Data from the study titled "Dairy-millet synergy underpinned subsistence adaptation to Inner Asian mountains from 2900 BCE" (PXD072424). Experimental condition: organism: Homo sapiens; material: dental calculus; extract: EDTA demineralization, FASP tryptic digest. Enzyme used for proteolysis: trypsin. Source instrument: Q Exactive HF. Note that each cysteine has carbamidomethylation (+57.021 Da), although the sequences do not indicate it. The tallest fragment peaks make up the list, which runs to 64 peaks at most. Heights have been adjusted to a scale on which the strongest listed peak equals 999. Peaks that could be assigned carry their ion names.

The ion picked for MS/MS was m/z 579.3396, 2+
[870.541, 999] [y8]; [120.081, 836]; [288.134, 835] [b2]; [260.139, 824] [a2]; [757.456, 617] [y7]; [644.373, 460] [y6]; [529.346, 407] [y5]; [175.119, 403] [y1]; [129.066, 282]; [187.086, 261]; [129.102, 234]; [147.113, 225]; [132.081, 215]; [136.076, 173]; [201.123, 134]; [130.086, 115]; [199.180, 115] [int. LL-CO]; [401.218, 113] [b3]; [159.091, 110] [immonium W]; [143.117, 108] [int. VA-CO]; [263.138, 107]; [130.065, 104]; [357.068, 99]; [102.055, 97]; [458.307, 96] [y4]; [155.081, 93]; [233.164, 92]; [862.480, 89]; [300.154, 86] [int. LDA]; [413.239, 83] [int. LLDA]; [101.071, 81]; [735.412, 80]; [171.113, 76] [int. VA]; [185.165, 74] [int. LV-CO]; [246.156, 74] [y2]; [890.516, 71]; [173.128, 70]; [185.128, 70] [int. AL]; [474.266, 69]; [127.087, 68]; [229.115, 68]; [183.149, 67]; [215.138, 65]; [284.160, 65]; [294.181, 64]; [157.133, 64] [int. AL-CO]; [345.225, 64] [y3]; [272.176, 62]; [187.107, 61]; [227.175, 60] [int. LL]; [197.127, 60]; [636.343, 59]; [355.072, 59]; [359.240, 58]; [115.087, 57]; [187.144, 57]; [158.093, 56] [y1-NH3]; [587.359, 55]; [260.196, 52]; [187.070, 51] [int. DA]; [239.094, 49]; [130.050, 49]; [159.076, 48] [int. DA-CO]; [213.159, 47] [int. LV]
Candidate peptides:
1. TWLLDALVAR [99%]
Calculated mass: 1156.6604 Da
Precursor error: +3.6 ppm
Share of listed intensity explained: 56%
Cleavages seen: 8 of 9
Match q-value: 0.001
Precursor neutral mass: 1156.665 Da